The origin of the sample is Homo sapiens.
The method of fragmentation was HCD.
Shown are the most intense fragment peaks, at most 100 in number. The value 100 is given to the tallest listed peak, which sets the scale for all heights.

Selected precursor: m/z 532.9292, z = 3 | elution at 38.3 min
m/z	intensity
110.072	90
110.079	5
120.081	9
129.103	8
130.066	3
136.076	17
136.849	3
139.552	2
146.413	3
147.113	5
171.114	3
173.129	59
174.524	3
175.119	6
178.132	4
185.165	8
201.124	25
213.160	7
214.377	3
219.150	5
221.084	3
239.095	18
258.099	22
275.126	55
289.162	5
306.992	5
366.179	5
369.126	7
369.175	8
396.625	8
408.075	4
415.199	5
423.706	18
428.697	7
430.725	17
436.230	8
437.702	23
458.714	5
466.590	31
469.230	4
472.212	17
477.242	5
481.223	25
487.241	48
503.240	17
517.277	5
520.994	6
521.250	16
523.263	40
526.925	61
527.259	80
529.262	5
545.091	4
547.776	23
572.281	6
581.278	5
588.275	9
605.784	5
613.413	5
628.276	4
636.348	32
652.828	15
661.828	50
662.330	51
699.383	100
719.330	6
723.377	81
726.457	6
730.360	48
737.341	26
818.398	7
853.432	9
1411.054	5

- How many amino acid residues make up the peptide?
  14 residues.

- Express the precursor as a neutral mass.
  The neutral mass is 1595.766 Da, from (m/z − 1.00728) × 3.

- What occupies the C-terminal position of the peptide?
  R (arginine).

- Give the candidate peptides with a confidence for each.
  HHLDFSHSLSFGGR, near certain, 99%

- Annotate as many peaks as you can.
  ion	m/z
y1 +R	175.12
y3 +GG	289.16
y4 +F	436.23
y5 +S	523.26
y6 +L	636.35
y7 +S	723.38
y8(2+) +H	430.73
y10(2+) +FS	547.78
y12(2+) +LD	661.83
y13(2+) +H	730.36
y13(3+)	487.24
b2 +HH	275.13
b4 +LD	503.24
b6 +FS	737.34
b6(2+)	369.18
b7(2+) +H	437.70
b8(2+) +S	481.22
b10(2+) +LS	581.28
y12-H2O(2+)	652.83
b6-H2O	719.33
b7-H2O(2+)	428.70
b8-H2O(2+)	472.21
b10-H2O(2+)	572.28
p-H2O(3+)	526.93
p-NH3(3+)	527.26
SL-CO internal	173.13
SL internal	201.12
HLD internal	366.18
H immonium	110.07
F immonium	120.08
y12(2+) 13C	662.33